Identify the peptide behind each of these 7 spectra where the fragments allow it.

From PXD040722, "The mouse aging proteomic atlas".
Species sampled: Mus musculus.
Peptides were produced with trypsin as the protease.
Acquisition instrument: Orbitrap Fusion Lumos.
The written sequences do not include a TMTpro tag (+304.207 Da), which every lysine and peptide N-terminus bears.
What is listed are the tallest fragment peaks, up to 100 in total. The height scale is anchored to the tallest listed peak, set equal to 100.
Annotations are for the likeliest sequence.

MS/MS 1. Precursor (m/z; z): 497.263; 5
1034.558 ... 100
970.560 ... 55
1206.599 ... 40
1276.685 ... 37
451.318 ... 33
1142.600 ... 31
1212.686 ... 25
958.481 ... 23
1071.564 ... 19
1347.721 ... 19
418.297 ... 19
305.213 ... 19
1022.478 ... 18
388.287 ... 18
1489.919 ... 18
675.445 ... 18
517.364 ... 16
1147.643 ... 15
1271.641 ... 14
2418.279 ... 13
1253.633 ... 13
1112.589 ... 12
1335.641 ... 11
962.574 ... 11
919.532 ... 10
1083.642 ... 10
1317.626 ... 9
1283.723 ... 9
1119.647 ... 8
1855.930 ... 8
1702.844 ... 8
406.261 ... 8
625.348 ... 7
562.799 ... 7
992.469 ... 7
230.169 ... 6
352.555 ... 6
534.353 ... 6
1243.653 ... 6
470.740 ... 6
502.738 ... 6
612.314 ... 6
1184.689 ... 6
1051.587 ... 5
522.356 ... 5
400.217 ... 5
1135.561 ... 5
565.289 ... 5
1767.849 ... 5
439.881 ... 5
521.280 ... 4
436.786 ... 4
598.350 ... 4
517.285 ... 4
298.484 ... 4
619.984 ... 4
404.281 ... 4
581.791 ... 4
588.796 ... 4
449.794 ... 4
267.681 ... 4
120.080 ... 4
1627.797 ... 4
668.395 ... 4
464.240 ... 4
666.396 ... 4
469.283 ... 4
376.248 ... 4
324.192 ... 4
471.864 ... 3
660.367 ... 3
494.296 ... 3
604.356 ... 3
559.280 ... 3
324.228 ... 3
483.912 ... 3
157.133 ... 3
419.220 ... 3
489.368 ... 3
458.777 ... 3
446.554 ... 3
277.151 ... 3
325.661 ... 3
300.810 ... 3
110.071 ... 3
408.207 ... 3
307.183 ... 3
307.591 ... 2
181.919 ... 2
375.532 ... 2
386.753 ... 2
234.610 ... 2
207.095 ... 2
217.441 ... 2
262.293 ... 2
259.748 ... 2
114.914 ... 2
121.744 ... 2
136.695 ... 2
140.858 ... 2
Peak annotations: nothing assigned
Candidate peptides: unidentified
Observed mass: 2481.279 Da

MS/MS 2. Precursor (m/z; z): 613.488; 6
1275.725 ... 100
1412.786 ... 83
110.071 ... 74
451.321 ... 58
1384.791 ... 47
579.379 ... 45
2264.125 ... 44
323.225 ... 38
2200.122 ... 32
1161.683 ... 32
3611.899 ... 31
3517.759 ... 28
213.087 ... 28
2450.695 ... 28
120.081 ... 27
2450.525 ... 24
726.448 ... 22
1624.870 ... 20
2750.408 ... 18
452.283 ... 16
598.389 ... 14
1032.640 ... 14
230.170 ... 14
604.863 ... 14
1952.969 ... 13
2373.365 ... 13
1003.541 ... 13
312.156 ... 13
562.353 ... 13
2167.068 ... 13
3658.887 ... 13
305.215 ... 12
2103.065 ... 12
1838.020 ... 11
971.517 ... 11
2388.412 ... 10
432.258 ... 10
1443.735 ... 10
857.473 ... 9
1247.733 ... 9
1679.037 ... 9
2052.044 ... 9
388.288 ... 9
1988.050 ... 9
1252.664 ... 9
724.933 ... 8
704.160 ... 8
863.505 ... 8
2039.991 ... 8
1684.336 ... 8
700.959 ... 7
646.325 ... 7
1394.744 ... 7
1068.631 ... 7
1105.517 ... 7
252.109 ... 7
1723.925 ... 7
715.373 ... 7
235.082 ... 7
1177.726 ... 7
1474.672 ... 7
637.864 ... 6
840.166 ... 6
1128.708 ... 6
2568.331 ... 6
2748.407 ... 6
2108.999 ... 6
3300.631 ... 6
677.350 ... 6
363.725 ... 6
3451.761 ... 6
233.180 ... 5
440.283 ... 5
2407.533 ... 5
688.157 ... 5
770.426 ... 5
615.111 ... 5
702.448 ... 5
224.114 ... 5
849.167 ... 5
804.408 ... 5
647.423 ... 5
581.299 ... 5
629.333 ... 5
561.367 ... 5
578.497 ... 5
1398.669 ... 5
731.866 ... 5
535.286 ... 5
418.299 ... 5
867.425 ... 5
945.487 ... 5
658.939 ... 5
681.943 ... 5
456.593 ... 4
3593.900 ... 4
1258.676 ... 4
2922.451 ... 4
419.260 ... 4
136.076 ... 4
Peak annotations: nothing assigned
Candidate peptides: unknown
Observed mass: 3674.884 Da

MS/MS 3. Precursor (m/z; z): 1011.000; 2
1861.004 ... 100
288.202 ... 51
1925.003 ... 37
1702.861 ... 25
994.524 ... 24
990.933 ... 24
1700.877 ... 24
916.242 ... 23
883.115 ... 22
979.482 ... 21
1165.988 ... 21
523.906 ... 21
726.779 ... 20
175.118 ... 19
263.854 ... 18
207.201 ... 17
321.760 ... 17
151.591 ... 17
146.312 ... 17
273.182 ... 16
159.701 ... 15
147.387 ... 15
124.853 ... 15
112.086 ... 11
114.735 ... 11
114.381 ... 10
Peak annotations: nothing assigned
Candidate peptides: no reliable match
Observed mass: 2019.985 Da

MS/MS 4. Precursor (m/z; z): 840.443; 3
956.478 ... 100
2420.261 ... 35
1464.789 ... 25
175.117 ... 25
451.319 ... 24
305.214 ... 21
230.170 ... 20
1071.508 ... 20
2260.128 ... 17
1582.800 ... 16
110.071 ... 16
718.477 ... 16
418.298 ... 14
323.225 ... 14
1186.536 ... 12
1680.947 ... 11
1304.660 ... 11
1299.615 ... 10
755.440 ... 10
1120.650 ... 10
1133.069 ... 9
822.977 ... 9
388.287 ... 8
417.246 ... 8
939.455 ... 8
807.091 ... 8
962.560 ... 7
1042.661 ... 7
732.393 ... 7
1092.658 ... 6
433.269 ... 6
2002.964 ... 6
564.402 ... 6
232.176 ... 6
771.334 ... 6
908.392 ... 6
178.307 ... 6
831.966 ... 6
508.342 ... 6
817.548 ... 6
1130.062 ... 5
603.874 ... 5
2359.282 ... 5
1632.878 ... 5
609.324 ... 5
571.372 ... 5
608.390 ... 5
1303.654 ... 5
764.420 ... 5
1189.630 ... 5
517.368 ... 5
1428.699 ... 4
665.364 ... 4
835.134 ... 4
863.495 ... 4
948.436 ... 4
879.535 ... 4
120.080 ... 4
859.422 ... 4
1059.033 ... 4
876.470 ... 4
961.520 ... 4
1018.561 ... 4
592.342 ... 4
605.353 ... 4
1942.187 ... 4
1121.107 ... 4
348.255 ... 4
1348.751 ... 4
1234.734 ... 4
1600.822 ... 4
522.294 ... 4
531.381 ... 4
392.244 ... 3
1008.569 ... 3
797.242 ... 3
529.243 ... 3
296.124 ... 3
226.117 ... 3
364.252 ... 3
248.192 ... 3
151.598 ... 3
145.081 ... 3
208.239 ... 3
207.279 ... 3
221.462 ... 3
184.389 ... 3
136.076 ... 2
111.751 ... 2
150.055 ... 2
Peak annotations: nothing assigned
Candidate peptides: no peptide assigned
Observed mass: 2518.307 Da

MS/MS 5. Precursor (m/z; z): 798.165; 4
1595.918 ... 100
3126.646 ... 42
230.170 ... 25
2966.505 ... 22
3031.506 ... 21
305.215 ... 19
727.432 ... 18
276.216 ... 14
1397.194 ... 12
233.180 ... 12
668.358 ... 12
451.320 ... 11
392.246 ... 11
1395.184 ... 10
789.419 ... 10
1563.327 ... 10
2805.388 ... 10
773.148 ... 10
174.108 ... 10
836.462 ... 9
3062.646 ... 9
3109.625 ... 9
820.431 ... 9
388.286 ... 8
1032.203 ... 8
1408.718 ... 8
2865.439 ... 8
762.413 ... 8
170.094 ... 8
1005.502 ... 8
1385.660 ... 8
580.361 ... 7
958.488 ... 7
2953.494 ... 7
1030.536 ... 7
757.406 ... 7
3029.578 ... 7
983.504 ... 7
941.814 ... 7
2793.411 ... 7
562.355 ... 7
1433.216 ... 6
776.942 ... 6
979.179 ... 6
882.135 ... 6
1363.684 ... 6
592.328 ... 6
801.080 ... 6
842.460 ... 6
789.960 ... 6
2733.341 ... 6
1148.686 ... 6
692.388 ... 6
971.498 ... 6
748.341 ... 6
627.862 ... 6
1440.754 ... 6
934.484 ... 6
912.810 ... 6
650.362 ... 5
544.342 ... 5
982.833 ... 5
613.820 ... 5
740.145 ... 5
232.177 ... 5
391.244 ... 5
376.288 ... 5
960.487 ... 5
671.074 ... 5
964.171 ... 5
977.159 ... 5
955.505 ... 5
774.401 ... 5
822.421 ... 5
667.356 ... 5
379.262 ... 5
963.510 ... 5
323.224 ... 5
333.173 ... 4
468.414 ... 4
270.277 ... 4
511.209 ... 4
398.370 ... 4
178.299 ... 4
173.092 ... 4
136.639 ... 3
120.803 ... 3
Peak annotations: nothing assigned
Candidate peptides: not identified
Observed mass: 3188.631 Da

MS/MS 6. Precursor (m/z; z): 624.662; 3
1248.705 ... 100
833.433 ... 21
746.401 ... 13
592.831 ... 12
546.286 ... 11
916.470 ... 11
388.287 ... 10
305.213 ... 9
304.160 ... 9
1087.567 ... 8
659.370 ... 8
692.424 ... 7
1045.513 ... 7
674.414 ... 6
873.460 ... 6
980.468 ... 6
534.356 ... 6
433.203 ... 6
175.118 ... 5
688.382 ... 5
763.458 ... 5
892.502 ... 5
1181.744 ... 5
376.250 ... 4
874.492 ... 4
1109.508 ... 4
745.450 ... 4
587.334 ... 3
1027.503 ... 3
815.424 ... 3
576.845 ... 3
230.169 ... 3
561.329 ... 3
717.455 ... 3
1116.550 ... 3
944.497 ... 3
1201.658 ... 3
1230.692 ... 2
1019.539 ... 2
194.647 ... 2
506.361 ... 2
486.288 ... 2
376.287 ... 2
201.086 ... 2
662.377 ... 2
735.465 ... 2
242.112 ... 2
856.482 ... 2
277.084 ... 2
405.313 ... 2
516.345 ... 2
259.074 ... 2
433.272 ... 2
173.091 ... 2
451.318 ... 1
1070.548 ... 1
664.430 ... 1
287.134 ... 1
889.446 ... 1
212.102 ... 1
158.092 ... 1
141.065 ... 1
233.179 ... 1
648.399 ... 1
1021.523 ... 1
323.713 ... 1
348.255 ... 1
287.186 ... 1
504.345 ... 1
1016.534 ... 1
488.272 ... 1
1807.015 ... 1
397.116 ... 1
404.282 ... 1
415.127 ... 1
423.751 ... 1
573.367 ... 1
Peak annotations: nothing assigned
Candidate peptides: unassigned
Observed mass: 1870.964 Da

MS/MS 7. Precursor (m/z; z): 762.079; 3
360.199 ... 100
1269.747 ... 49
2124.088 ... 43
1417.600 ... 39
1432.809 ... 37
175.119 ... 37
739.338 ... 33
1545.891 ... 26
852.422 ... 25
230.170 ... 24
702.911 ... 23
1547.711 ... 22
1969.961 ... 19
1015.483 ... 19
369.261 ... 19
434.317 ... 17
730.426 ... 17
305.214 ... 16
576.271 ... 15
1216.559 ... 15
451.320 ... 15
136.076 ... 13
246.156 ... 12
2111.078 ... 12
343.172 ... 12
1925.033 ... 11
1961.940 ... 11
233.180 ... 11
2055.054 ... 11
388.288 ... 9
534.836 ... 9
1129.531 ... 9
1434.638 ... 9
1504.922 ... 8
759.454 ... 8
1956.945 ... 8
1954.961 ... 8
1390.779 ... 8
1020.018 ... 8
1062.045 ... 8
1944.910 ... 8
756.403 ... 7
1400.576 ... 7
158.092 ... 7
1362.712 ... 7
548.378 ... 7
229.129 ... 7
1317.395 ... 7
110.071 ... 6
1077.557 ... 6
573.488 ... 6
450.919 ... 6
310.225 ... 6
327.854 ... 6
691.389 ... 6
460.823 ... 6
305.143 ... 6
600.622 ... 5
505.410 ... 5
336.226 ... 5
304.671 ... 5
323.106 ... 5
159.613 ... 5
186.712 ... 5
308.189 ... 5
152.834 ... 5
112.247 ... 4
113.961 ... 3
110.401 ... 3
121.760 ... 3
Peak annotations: nothing assigned
Candidate peptides: unknown
Observed mass: 2283.215 Da